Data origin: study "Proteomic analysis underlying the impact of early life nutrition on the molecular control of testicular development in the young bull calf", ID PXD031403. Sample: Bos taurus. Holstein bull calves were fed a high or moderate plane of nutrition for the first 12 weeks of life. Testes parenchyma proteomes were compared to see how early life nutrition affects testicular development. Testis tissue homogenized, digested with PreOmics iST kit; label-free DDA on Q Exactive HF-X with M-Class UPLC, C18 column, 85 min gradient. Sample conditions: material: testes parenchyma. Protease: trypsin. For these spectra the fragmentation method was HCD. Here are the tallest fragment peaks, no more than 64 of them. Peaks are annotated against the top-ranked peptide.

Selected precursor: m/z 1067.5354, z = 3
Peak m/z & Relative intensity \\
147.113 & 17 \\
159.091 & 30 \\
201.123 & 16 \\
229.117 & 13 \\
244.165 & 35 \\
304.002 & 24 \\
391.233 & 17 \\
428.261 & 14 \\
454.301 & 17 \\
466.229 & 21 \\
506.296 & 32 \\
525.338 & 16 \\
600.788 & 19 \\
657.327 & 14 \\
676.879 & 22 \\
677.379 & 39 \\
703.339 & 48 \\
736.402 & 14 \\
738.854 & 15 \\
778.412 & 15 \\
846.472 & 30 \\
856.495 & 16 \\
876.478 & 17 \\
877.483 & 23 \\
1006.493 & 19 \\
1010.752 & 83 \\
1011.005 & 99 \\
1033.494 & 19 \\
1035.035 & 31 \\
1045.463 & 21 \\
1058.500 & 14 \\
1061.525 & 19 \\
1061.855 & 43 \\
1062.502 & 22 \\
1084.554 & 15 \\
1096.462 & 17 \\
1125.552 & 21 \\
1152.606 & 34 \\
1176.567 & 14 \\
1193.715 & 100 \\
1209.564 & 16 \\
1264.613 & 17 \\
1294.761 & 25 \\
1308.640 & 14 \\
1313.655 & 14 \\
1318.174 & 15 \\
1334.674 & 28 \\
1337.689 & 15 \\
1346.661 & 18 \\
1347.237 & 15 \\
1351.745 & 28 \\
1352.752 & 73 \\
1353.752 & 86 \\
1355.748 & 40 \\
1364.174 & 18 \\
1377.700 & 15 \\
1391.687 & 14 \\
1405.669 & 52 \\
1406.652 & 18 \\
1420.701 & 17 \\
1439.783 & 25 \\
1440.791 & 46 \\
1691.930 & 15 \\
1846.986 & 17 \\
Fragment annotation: 147.11 = y1 +K, 1033.49 = y9, 1346.66 = y12 +DVV, 1308.64 = y24^2+, 229.12 = b2 +DL, 1035.04 = b19^2+, 1084.55 = b20^2+ +V, 1364.17 = y25-H2O^2+, 201.12 = a2, 1061.53 = p-H2O^3+, 1061.86 = p-NH3^3+
Interpretation: DLINEGHAATQLVNQLHDVVVENDNLSDK - uncertain, 60%
Neutral mass: 3199.584 Da